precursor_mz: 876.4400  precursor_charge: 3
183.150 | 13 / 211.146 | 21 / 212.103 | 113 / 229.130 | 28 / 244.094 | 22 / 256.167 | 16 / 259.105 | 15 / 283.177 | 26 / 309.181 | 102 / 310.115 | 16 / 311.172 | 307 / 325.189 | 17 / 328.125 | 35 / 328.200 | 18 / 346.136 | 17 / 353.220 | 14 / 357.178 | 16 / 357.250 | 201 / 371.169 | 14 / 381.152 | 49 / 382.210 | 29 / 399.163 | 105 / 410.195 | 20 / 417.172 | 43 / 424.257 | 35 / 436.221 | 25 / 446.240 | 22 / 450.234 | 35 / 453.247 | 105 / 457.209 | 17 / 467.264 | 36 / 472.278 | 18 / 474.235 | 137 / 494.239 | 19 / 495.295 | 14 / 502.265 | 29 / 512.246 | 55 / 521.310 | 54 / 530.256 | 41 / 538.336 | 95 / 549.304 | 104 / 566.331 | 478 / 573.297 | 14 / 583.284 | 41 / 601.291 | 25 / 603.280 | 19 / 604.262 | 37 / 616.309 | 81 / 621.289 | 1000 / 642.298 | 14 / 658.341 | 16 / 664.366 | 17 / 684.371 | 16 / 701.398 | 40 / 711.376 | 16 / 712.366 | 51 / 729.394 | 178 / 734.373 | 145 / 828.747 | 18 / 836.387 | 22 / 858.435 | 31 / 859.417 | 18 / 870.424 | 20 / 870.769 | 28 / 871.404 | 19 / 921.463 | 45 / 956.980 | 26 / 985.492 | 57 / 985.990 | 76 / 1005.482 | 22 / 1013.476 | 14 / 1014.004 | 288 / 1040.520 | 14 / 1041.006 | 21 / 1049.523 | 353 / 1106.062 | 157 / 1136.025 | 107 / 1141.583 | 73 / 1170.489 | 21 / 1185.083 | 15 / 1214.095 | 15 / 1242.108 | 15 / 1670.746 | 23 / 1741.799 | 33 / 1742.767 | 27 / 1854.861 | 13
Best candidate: SGGGSALAGGAGGGAGRKEDWNEIDPIK
P(correct): 90%
Precursor error: +9.4 ppm | Protein match: Polypeptide N-acetylgalactosaminyltransferase 2 (GALNT2, Q10471) | Location: 25-52 | Protein's organism: Homo sapiens | Precursor neutral mass: 2626.298 Da
Identified fragments: y3 at 357.250, y4 at 472.278, y17^2 at 921.463, y18^2 at 956.980, y19^2 at 985.492, y20^2 at 1014.004, y21^2 at 1049.523, y22^2 at 1106.062, y23^2 at 1141.583, y26^2 at 1242.108, b4 at 259.105, b5 at 346.136, b6 at 417.172, b7 at 530.256, b8 at 601.291, b25^2 at 1136.025, y10-17^2 at 621.289, y20-17^2 at 1005.482, y21-18^2 at 1040.520, y21-17^2 at 1041.006, b5-18 at 328.125, b6-18 at 399.163, b7-18 at 512.246, b8-18 at 583.284, a7 at 502.265, a8 at 573.297, precursor-18^3 at 870.424, internal PI-28 at 183.150, internal PI at 211.146, internal NE at 244.094, internal ALA at 256.167, internal NEI at 357.178, y19^2 iso1 at 985.990

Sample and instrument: Organism of origin: Homo sapiens. Sample details: material: glioblastoma cell line cells. Fragmentation type: HCD.